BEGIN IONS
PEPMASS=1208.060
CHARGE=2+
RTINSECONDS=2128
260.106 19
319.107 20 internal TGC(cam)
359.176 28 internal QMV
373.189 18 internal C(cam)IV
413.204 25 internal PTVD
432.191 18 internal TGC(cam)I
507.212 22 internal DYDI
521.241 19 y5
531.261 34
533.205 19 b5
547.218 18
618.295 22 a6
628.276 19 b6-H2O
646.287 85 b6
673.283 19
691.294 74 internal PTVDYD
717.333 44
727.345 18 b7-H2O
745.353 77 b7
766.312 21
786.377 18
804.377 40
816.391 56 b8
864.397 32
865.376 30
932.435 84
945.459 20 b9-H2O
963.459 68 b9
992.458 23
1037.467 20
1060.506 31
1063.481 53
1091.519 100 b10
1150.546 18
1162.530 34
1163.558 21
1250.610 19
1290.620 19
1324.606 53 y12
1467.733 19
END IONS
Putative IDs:
1. VDTGC(cam)IVAFQPTVDYDIQMVSG, probability 0.90
PTMs: carbamidomethylation on C5
Monoisotopic mass: 2414.1134 Da
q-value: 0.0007
Specificity: one end was not made by the enzyme
Order taken from the database: V1-C5, P11-I17, Q18-G22

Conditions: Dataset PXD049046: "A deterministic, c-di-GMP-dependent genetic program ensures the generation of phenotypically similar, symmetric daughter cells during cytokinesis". The sample derives from Myxococcus xanthus. The sample: material: cells; treatment: biotin 100 µM and cephalexin 35 µg/ml; time: 4 h; medium: 1% CTT liquid medium; extract: streptavidin enrichment of biotinylated proteins, on-bead tryptic digest. Proteins were digested with trypsin. The instrument was Orbitrap Exploris 480, and the fragmentation method was HCD.